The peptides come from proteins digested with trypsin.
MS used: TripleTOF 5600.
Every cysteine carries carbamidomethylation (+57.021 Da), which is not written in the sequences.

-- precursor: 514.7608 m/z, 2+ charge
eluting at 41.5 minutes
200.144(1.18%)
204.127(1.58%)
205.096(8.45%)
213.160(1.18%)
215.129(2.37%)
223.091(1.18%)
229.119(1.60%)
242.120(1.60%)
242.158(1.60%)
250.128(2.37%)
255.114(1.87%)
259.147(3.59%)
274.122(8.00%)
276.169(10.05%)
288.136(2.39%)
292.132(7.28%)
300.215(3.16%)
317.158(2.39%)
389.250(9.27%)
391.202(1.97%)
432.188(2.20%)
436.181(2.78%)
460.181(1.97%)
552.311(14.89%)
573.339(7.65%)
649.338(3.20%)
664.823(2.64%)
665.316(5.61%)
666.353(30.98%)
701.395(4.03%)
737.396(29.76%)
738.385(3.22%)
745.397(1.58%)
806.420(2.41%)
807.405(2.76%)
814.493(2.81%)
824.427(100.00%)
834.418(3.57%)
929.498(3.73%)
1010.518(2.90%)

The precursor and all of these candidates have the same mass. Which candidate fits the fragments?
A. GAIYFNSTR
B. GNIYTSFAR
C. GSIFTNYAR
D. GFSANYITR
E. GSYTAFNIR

D, that is, GFSANYITR.

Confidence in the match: near certain
Assignments: 205.096 -> b2 | 274.122 -> b3-H2O | 276.169 -> y2 | 292.132 -> b3 | 389.250 -> y3 | 436.181 -> SANY internal | 460.181 -> b5-NH3 | 552.311 -> y4 | 649.338 -> y5-NH3 | 666.353 -> y5 | 737.396 -> y6 | 806.420 -> y7-H2O | 807.405 -> y7-NH3 | 824.427 -> y7